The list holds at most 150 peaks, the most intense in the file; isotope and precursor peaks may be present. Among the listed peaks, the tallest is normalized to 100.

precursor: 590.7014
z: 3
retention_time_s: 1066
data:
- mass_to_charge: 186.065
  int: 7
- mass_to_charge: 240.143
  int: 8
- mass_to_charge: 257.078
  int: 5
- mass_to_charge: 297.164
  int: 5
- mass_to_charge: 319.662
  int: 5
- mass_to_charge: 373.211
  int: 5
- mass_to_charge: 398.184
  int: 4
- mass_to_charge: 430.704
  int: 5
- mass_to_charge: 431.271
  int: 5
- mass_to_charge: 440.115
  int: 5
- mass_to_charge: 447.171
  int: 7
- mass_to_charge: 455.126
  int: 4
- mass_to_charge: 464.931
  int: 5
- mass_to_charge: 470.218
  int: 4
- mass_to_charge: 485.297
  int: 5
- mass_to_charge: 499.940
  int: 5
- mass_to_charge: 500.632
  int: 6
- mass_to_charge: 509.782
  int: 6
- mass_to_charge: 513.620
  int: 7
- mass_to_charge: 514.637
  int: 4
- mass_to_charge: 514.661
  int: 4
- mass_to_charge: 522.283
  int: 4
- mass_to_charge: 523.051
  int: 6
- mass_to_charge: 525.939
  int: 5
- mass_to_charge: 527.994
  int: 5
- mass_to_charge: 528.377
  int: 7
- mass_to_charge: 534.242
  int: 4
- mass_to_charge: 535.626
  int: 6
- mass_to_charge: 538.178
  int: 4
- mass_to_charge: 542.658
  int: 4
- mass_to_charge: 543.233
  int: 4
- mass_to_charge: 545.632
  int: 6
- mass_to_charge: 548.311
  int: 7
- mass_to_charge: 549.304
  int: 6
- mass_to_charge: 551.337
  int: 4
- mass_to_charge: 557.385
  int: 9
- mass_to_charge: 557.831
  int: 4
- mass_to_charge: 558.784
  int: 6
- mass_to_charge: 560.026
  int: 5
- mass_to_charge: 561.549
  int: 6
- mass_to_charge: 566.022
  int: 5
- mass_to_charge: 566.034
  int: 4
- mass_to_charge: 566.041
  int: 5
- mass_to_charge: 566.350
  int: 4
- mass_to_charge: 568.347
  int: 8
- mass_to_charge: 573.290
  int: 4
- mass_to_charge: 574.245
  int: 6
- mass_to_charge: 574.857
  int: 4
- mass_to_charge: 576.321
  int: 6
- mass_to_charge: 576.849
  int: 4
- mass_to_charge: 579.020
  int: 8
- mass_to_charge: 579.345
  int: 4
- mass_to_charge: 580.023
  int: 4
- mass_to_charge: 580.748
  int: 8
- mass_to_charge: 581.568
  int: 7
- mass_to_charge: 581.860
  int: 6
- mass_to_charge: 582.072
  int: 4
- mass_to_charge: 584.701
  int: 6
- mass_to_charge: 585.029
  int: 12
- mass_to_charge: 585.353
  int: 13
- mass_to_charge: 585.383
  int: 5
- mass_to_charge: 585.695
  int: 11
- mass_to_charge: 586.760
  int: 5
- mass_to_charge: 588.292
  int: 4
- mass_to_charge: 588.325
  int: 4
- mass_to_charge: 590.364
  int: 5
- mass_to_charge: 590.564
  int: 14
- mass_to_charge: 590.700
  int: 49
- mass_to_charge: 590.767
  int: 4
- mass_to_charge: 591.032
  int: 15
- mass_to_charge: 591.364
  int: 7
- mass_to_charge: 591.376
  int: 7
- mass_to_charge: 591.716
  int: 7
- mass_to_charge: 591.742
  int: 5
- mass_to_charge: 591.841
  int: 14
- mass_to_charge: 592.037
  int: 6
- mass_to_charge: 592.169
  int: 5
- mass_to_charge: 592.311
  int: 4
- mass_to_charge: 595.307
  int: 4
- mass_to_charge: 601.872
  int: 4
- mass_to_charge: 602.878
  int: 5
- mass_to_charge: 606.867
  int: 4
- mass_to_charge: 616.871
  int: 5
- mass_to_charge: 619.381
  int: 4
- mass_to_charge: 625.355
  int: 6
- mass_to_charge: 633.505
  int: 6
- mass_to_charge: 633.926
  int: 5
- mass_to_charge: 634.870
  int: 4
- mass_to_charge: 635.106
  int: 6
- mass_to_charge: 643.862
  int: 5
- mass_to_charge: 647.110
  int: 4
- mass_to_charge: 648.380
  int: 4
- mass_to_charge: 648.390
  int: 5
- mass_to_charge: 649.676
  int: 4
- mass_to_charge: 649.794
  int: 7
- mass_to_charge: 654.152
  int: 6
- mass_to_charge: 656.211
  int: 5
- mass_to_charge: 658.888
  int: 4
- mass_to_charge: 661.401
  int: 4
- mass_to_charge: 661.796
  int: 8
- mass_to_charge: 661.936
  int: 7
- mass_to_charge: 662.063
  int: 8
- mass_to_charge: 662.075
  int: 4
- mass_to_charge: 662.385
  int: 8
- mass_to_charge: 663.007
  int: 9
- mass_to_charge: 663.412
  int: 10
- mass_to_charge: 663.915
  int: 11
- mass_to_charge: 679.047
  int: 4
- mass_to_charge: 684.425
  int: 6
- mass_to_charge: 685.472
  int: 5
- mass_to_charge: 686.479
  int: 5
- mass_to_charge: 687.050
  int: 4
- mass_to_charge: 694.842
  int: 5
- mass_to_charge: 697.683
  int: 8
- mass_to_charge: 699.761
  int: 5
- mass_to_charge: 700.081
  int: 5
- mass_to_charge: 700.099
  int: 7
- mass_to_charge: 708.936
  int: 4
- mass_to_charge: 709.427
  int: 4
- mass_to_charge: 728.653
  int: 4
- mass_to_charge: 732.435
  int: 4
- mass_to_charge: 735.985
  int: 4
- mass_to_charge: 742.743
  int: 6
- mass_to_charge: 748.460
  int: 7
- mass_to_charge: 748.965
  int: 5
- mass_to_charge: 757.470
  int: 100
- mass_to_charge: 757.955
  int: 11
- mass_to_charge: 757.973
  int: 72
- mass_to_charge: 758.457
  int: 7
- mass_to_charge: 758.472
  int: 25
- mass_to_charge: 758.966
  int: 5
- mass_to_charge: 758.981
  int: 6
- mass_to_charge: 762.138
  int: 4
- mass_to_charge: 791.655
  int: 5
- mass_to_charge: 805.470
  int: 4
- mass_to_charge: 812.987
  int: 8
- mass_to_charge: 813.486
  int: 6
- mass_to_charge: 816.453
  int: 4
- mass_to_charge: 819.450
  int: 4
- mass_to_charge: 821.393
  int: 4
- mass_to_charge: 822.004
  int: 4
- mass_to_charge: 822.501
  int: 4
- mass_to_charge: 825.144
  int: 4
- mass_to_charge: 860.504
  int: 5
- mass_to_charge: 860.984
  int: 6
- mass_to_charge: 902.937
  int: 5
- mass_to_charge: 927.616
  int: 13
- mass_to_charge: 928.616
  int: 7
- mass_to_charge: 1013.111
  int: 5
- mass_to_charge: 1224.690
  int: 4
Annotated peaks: 757.470 -> y13 2+, 757.973 -> y13 2+ isotope, 590.700 -> prec 3+, 758.472 -> y13 2+ 2nd isotope, 591.032 -> prec 3+ isotope, 927.616 -> y8, 585.029 -> prec-NH3 3+, 557.385 -> y5, 812.987 -> y14-NH3 2+, 568.347 -> b5, 748.460 -> y13-H2O 2+, 591.364 -> prec 3+ 2nd isotope, 928.616 -> y8 isotope, 584.701 -> prec-H2O 3+, 813.486 -> y14-NH3 2+ isotope, 748.965 -> y13-H2O 2+ isotope, 685.472 -> y6, 708.936 -> y12 2+, 601.872 -> y10 2+
Putative IDs:
- KQPTIFQNKKRVLLG	90%
Formula: C81H140N24O20
Bonds covered: 6 of 14
From protein: Small ribosomal subunit protein uS17 (Rps11, P62281)
Location: 12-26
Organism: Mus musculus
Precursor neutral mass: 1769.082 Da

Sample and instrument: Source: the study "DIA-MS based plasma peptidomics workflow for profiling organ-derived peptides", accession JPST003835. Organism: Mus musculus. Recorded for this sample: material: liver; extract: endogenous peptide extract. The experiment did not involve protease digestion of the sample. Data were collected on timsTOF HT.